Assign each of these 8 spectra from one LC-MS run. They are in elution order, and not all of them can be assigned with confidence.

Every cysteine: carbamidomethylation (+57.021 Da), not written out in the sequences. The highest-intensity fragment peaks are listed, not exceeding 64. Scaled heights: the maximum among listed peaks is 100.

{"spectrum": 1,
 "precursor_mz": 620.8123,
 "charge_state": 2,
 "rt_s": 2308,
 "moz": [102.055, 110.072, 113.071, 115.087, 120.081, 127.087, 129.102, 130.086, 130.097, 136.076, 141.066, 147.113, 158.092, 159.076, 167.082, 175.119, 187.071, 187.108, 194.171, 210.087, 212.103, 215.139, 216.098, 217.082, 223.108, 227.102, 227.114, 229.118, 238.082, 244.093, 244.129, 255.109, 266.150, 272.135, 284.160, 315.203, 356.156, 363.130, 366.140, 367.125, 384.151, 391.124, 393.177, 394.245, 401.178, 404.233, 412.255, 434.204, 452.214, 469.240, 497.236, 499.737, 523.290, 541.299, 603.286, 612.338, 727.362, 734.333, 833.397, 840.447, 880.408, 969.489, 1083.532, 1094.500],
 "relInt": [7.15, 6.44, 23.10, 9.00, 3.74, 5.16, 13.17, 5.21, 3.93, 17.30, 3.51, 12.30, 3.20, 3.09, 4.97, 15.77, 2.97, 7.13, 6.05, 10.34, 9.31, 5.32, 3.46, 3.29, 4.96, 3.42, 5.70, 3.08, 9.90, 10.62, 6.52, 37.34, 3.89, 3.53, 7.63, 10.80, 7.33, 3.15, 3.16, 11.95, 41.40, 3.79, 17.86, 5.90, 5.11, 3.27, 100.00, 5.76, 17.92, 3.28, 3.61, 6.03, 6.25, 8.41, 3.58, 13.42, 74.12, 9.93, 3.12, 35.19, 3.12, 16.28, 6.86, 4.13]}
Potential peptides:
#1 R[Deamidated]NEIDAEPPAK	firm
Precursor error: +0.4 ppm
Matched intensity: 62%
Measured neutral mass: 1239.610 Da
Assigned peaks:
147.113	y1
315.203	y3
412.255	y4
541.299	y5
612.338	y6
727.362	y7
840.447	y8
969.489	y9
1083.532	y10
272.135	b2
401.178	b3
129.102	y1-H2O
130.086	y1-NH3
394.245	y4-H2O
523.290	y5-H2O
255.109	b2-NH3
384.151	b3-NH3
497.236	b4-NH3
130.097	a1
159.076	int DA-CO
187.071	int DA
216.098	int NE-CO
227.102	int EP
229.118	int ID
244.093	int NE
266.150	int PPA
102.055	imm. E

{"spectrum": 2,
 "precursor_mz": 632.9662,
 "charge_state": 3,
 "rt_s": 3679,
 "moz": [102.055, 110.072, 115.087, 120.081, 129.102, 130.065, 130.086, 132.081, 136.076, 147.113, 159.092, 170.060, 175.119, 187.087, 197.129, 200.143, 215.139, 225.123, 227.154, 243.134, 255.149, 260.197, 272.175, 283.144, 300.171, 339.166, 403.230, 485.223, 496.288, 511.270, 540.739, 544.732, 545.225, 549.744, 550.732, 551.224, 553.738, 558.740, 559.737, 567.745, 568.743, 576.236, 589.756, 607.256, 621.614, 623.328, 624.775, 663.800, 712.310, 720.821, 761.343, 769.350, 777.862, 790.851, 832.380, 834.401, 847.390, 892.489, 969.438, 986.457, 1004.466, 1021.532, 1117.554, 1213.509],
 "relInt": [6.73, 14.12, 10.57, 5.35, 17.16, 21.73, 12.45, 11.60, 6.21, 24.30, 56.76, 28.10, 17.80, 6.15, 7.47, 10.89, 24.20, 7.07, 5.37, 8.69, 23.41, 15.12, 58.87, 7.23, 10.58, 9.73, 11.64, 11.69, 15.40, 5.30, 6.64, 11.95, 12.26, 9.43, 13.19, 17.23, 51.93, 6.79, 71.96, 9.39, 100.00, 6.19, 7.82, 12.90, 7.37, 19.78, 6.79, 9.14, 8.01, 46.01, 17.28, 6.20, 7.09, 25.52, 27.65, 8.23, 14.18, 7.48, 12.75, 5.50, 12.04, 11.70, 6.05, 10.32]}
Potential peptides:
#1 WLR[Deamidated]NIDEHANEDVER	tentative
#2 WLRN[Deamidated]IDEHANEDVER	tentative
Measured neutral mass: 1895.877 Da
Assigned peaks, assuming the first:
175.119	y1
403.230	y3
761.343	y6
832.380	y7
969.438	y8
485.223	y8++
549.744	y9++
1213.509	y10
607.256	y10++
663.800	y11++
720.821	y12++
300.171	b2
540.739	y9-H2O++
712.310	y12-NH3++
790.851	y13-NH3++
847.390	y14-NH3++
272.175	a2
102.055	imm. E
110.072	imm. H
159.092	imm. W

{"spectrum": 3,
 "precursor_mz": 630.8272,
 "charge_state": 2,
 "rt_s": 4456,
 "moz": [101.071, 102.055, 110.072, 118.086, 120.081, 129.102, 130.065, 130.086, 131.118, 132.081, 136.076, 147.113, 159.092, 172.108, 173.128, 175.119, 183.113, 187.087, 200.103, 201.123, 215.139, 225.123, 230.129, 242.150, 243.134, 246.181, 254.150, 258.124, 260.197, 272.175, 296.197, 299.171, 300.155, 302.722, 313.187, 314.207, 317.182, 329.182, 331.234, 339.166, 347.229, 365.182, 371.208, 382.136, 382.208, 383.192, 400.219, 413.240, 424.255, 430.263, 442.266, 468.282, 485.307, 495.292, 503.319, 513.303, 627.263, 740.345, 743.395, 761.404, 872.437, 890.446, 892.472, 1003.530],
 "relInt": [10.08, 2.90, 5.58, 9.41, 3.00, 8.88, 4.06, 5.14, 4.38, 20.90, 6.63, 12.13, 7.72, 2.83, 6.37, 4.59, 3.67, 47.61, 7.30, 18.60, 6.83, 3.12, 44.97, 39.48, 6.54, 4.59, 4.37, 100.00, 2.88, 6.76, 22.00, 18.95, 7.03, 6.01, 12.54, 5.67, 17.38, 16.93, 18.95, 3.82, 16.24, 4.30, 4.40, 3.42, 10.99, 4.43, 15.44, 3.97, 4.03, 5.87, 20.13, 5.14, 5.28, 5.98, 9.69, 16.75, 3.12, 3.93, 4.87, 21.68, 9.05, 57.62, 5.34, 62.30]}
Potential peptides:
#1 AWIEQ[Deamidated]EGVTVK	firm
Precursor error: +0.1 ppm
Matched intensity: 50%
Measured neutral mass: 1259.640 Da
Assigned peaks:
147.113	y1
246.181	y2
347.229	y3
503.319	y5
761.404	y7
890.446	y8
1003.530	y9
258.124	b2
371.208	b3
129.102	y1-H2O
130.086	y1-NH3
485.307	y5-H2O
743.395	y7-H2O
872.437	y8-H2O
230.129	a2
173.128	int VT-CO
183.113	int VT-H2O
201.123	int VT
215.139	int IE-CO
225.123	int IE-H2O
243.134	int IE
102.055	imm. E
159.092	imm. W

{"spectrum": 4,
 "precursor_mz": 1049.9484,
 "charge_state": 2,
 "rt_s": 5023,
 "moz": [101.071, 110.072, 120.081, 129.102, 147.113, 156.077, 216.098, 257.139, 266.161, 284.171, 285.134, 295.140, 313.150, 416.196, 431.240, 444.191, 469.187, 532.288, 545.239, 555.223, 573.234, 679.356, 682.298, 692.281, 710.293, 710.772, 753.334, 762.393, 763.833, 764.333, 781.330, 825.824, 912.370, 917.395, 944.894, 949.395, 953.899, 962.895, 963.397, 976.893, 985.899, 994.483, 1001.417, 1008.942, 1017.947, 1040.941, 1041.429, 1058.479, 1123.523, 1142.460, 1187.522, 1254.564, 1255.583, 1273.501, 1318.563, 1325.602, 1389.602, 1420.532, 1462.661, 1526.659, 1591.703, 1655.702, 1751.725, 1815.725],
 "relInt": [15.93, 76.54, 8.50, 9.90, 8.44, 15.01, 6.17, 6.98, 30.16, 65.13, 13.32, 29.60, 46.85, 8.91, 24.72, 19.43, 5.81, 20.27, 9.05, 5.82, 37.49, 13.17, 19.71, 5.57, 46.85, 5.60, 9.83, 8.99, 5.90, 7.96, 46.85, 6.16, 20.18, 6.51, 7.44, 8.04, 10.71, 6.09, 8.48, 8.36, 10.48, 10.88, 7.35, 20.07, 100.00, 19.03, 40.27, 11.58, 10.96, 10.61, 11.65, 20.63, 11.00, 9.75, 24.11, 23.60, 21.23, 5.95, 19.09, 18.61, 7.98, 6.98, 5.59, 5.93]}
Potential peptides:
#1 PSQMEHAMETMM[Oxidation]FTFHK	good
#2 PSQMEHAMETM[Oxidation]MFTFHK	speculative
Precursor error: +2.0 ppm
Matched intensity: 88%
Measured neutral mass: 2097.882 Da
Assigned peaks, assuming the first:
147.113	y1
284.171	y2
431.240	y3
532.288	y4
679.356	y5
1058.479	y8
1187.522	y9
1318.563	y10
1389.602	y11
1526.659	y12
763.833	y12++
1655.702	y13
1001.417	y16++
313.150	b3
444.191	b4
573.234	b5
710.293	b6
781.330	b7
912.370	b8
1142.460	b10
1273.501	b11
1420.532	b12
710.772	b12++
1815.725	b15
976.893	b16++
129.102	y1-H2O
266.161	y2-H2O
762.393	y6-CH4SO
994.483	y8-CH4SO
1123.523	y9-CH4SO
1254.564	y10-CH4SO
1325.602	y11-CH4SO
1462.661	y12-CH4SO
1591.703	y13-CH4SO
949.395	y15-NH3++
295.140	b3-H2O
555.223	b5-H2O
692.281	b6-H2O
825.824	b14-H2O++
1751.725	b15-CH4SO
416.196	a4
545.239	a5
682.298	a6
753.334	a7
1017.947	parent-CH4SO++
1040.941	parent-H2O++
216.098	int SQ
257.139	int FH-CO
285.134	int FH
469.187	int MEHA
101.071	imm. Q
110.072	imm. H
120.081	imm. F
764.333	y12++ isotope

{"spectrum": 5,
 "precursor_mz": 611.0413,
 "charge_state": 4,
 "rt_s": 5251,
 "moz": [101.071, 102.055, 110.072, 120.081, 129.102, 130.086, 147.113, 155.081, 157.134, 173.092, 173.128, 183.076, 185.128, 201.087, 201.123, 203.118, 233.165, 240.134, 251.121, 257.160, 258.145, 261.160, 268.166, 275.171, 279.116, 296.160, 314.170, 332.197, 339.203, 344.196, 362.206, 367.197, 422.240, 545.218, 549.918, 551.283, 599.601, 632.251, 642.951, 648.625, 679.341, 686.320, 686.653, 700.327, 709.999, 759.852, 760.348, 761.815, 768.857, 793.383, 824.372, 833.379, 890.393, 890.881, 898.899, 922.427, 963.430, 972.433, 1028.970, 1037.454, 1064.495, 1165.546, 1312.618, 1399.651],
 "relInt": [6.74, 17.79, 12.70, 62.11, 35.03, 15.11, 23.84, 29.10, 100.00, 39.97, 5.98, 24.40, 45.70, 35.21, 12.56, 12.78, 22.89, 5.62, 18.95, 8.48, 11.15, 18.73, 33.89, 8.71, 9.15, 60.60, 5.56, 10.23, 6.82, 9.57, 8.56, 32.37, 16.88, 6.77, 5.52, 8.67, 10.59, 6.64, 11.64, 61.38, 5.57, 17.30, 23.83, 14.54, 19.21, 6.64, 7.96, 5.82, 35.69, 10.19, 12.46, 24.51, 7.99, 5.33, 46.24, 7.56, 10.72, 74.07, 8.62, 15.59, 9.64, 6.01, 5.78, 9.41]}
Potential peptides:
#1 EAIAIFMEHSFKDENQEFQK	firm
Precursor error: -0.3 ppm
Matched intensity: 87%
Measured neutral mass: 2440.136 Da
Assigned peaks:
147.113	y1
275.171	y2
422.240	y3
551.283	y4
679.341	y5
793.383	y6
922.427	y7
1037.454	y8
1165.546	y9
1312.618	y10
1399.651	y11
700.327	y11++
768.857	y12++
833.379	y13++
898.899	y14++
599.601	y14+++
972.433	y15++
648.625	y15+++
1028.970	y16++
686.320	y16+++
1064.495	y17++
709.999	y17+++
201.087	b2
314.170	b3
129.102	y1-H2O
130.086	y1-NH3
257.160	y2-H2O
258.145	y2-NH3
759.852	y12-H2O++
760.348	y12-NH3++
824.372	y13-H2O++
890.393	y14-NH3++
963.430	y15-H2O++
183.076	b2-H2O
296.160	b3-H2O
367.197	b4-H2O
102.055	a1
173.092	a2
157.134	int AI-CO
185.128	int AI
233.165	int IF-CO
251.121	int FM-CO
261.160	int IF
279.116	int FM
332.197	int AIF
545.218	int FMEH
101.071	imm. Q
110.072	imm. H
120.081	imm. F
686.653	y16+++ isotope

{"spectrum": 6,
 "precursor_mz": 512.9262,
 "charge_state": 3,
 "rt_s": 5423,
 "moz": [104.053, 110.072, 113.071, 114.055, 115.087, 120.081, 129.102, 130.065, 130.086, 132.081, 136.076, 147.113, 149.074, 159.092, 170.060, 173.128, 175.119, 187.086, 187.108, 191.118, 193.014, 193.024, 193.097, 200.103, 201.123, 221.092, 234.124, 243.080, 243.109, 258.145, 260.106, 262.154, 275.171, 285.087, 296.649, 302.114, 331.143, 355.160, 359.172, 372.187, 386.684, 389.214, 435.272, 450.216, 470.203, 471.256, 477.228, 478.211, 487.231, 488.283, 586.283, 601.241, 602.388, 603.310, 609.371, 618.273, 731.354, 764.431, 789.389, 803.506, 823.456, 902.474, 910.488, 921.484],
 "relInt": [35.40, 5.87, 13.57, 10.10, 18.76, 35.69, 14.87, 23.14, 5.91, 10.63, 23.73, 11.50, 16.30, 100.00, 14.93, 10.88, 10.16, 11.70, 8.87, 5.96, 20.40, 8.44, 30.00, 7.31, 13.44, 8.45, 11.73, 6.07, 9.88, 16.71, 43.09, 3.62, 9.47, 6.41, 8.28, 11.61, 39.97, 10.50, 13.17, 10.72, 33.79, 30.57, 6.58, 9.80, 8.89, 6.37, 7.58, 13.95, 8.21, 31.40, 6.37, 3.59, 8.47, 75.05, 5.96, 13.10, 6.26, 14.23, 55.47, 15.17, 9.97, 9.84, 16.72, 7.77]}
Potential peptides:
#1 MQAFR[Deamidated]IWDVNQK	firm
Precursor error: +0.8 ppm
Matched intensity: 60%
Measured neutral mass: 1535.757 Da
Assigned peaks:
147.113	y1
275.171	y2
389.214	y3
488.283	y4
603.310	y5
789.389	y6
902.474	y7
260.106	b2
331.143	b3
478.211	b4
129.102	y1-H2O
130.086	y1-NH3
258.145	y2-NH3
372.187	y3-NH3
471.256	y4-NH3
586.283	y5-NH3
386.684	y6-NH3++
243.080	b2-NH3
618.273	b5-NH3
731.354	b6-NH3
450.216	a4
200.103	int QA
243.109	int NQ
302.114	int WD
104.053	imm. M
120.081	imm. F
159.092	imm. W

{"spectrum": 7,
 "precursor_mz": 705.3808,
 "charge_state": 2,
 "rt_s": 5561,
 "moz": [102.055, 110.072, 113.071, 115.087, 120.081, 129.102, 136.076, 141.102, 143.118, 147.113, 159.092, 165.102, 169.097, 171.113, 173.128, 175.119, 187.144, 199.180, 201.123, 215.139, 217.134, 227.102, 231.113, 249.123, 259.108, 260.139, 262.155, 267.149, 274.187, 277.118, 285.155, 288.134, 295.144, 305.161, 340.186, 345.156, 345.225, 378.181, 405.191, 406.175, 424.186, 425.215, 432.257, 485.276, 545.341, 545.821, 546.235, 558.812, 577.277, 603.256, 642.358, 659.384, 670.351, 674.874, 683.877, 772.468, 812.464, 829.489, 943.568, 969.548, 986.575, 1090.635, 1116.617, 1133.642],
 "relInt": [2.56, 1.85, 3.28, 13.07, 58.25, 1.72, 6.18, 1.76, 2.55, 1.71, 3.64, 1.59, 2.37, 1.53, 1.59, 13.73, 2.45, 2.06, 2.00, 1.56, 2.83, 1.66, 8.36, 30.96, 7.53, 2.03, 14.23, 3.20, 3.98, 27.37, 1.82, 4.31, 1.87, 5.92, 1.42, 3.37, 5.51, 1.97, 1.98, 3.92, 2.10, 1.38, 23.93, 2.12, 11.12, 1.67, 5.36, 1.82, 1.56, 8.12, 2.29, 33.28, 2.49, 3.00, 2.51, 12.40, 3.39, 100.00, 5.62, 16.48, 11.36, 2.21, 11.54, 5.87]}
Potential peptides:
#1 EFFR[Deamidated]GLNISAVR	firm
Precursor error: +0.5 ppm
Matched intensity: 78%
Measured neutral mass: 1408.747 Da
Assigned peaks:
175.119	y1
274.187	y2
345.225	y3
432.257	y4
545.341	y5
659.384	y6
772.468	y7
829.489	y8
986.575	y9
1133.642	y10
277.118	b2
424.186	b3
642.358	y6-NH3
812.464	y8-NH3
969.548	y9-NH3
485.276	y9-NH3++
1116.617	y10-NH3
558.812	y10-NH3++
259.108	b2-H2O
406.175	b3-H2O
102.055	a1
249.123	a2
143.118	int GL-CO
171.113	int GL
173.128	int IS-CO
201.123	int IS
267.149	int FF-CO
285.155	int GLN
295.144	int FF
305.161	int FR[Deamidated]
120.081	imm. F

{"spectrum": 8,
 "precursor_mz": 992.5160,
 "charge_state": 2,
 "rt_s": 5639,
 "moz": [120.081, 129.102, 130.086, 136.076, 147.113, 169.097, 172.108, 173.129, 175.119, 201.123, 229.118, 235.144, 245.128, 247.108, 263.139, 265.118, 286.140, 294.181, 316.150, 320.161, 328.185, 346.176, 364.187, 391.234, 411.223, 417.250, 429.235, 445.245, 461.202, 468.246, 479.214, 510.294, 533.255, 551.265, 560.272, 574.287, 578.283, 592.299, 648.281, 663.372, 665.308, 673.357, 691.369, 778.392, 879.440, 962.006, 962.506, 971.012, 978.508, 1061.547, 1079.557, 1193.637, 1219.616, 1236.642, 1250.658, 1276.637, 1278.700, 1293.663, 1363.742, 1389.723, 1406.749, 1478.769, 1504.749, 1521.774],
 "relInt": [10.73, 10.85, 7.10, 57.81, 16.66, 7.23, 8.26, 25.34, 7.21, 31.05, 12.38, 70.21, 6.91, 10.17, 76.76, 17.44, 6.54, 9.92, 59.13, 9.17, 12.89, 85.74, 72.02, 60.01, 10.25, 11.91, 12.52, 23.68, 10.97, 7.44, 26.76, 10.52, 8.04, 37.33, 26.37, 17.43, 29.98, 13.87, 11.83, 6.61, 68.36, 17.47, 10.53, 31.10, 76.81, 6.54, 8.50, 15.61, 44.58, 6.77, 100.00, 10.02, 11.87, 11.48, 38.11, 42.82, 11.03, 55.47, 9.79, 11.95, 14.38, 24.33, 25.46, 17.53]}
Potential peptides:
#1 VYTVDLGR[Deamidated]TVTINCPFK	firm
Precursor error: +2.0 ppm
Matched intensity: 85%
Measured neutral mass: 1983.017 Da
Assigned peaks:
147.113	y1
294.181	y2
391.234	y3
551.265	y4
665.308	y5
778.392	y6
879.440	y7
978.508	y8
1079.557	y9
1236.642	y10
1293.663	y11
1406.749	y12
1521.774	y13
263.139	b2
364.187	b3
578.283	b5
691.369	b6
129.102	y1-H2O
130.086	y1-NH3
533.255	y4-H2O
648.281	y5-NH3
1061.547	y9-H2O
1219.616	y10-NH3
1276.637	y11-NH3
1389.723	y12-NH3
1504.749	y13-NH3
245.128	b2-H2O
346.176	b3-H2O
445.245	b4-H2O
560.272	b5-H2O
673.357	b6-H2O
235.144	a2
663.372	a6
173.129	int TV-CO
201.123	int TV
229.118	int DL
247.108	int YT-H2O
265.118	int YT
286.140	int DLG
316.150	int TVD
328.185	int VDL
429.235	int TVDL
479.214	int YTVD
120.081	imm. F
136.076	imm. Y

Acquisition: Source species: Homo sapiens. The digestion used trypsin. The spectra were recorded with HCD fragmentation.